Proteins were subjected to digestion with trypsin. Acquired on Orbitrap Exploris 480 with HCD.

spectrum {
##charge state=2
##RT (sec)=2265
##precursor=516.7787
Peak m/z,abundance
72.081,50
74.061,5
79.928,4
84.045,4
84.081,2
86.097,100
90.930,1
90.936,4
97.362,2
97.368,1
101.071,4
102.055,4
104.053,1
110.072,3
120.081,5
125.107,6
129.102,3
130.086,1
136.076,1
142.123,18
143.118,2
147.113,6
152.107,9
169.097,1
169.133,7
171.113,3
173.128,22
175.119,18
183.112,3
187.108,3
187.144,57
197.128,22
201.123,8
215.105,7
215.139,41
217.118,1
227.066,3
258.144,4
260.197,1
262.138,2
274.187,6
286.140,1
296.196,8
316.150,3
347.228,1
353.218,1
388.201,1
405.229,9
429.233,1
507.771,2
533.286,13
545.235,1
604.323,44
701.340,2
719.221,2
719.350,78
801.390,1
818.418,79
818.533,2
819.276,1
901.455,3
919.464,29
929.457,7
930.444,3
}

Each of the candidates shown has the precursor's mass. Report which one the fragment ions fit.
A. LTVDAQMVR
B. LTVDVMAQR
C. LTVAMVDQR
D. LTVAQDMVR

Answer: A
Compare the matched b and y ions: 10 for A, 7 for B, 5 for C and 7 for D.

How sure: confident, 99%
Fragment ions: 72.081 [V immonium] | 74.061 [T immonium] | 84.045 [Q-NH3 immonium] | 86.097 [L/I immonium] | 101.071 [Q immonium] | 104.053 [M immonium] | 173.128 [int. TV-CO] | 175.119 [y1] | 183.112 [int. TV-H2O] | 187.144 [a2] | 197.128 [b2-H2O] | 201.123 [int. TV] | 215.139 [b2] | 274.187 [y2] | 286.140 [int. VDA] | 296.196 [b3-H2O] | 316.150 [int. TVD] | 388.201 [y3-NH3] | 405.229 [y3] | 429.233 [b4] | 507.771 [parent-H2O++] | 533.286 [y4] | 604.323 [y5] | 701.340 [y6-H2O] | 719.350 [y6] | 801.390 [y7-NH3] | 818.418 [y7] | 901.455 [y8-H2O] | 919.464 [y8]